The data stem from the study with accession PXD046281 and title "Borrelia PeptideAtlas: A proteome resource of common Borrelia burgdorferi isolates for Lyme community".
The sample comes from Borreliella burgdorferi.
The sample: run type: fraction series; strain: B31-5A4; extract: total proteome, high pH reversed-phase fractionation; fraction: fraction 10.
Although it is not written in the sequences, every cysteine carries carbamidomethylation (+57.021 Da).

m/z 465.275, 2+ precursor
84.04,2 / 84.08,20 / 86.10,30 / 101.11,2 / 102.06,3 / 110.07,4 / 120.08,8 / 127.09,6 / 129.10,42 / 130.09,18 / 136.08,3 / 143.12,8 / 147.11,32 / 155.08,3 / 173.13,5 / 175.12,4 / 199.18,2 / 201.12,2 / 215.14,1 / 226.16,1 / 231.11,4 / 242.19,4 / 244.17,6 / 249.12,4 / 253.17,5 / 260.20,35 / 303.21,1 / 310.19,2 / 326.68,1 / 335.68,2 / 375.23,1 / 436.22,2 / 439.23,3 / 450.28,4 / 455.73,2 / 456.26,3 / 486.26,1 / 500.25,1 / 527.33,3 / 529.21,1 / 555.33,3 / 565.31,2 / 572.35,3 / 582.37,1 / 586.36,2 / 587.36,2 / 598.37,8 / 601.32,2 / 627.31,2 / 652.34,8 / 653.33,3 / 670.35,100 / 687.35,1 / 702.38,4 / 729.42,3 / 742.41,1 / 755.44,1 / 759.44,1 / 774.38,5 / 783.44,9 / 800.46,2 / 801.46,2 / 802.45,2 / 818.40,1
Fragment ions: none
Peptide: unidentified
Observed mass: 928.535 Da